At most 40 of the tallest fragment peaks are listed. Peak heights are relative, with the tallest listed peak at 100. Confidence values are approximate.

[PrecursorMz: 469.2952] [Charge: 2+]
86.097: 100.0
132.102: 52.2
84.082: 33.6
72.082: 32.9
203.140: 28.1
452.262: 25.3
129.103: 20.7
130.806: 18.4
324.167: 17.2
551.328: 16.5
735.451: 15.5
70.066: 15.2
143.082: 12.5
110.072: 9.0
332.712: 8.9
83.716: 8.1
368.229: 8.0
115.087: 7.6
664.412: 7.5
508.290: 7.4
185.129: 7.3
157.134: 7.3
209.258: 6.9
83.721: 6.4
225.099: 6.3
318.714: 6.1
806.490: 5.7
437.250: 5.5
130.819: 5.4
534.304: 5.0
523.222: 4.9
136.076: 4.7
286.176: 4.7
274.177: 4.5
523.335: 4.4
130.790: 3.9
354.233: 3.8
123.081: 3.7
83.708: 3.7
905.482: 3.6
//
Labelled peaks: 132.102 = y1, 203.140 = y2, 274.177 = y3, 452.262 = b4, 551.328 = b5, 664.412 = b6, 332.712 = b6(2+), 735.451 = b7, 368.229 = b7(2+), 806.490 = b8, 185.129 = y2-H2O, 534.304 = b5-NH3, 523.335 = a5, 115.087 = internal AA-CO, 143.082 = internal AA, 225.099 = internal SH, 324.167 = internal VSH, 437.250 = internal SHVL, 72.082 = V immonium, 84.082 = K-NH3 immonium, 86.097 = L/I immonium, 110.072 = H immonium
Leading candidate: KVSHVLAAL 99%
Theoretical neutral mass: 936.5757 Da; Mass error: +0.2 ppm; Backbone bonds with an ion: 5 of 8; Protein match: Talin-1 (TLN1, Q9Y490); Residues: 1960-1968; Species: Homo sapiens; Measured neutral mass: 936.576 Da

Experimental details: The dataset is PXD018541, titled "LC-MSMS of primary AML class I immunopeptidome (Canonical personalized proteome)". Species of origin: Homo sapiens. Conditions of this sample: material: leukemic blasts; clinical group: acute myeloid leukemia; extract: MHC class I peptides. These are peptides measured without any protease digest. The instrument was Q Exactive HF.